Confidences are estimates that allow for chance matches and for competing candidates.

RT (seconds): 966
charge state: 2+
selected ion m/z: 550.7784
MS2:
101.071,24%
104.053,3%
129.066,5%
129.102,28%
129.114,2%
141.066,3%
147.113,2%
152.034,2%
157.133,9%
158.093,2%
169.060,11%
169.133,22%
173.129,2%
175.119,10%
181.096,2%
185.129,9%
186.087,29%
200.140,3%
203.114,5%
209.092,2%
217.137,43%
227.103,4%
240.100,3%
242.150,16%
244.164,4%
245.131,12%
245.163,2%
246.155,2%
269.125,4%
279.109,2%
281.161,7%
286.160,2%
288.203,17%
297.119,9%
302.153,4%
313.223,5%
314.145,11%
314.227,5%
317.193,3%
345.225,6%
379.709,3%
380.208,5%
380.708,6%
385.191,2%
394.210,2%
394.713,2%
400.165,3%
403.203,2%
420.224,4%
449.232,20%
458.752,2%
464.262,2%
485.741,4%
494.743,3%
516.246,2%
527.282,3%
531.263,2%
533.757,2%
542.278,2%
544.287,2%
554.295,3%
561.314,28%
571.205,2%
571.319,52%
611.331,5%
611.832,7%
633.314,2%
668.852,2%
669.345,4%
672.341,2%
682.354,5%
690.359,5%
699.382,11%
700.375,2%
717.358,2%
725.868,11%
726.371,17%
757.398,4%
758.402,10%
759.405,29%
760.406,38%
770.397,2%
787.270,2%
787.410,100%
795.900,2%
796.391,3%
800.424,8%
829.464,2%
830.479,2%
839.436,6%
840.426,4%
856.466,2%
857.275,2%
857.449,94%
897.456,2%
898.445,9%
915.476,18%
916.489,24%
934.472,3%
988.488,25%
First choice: GQQPEPFAAR
Confidence: confident
Competing matches: n/a
Elemental formula: C48H73N15O15
Precursor error: +1.1 ppm
Bonds covered: 8 of 9
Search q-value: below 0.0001
Species: Akkermansia muciniphila
Order not shown by the fragments: G1-Q2
What each peak is: imm. Q = 101.071; imm. R = 129.114; a2 = 158.093; b2-17 = 169.060; y1 = 175.119; b2 = 186.087; y2 = 246.155; y5^2+ = 281.161; b3-17 = 297.119; b3 = 314.145; y3 = 317.193; y7^2+ = 394.210; y8-18^2+ = 449.232; y4 = 464.262; y5-17 = 544.287; y5 = 561.314; y6-18 = 672.341; y6 = 690.359; y7 = 787.410; y8-18 = 897.456; y8-17 = 898.445; y8 = 915.476
Likely co-fragmented peptide: IMGTQPEGIR (2+), giving b2 = 245.131; y2 = 288.203; b3 = 302.153; y3 = 345.225; b4 = 403.203; b5 = 531.263; y5 = 571.319; y6 = 699.382; y7 = 800.424; y8 = 857.449; y9 = 988.488

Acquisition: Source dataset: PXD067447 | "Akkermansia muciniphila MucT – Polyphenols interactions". Origin (species): Akkermansia muciniphila ATCC BAA-835. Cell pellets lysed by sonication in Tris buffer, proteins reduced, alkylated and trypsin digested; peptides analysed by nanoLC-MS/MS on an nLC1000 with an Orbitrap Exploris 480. The digest was prepared with trypsin. Instrument used: Orbitrap Exploris 480. Fragmentation used: HCD.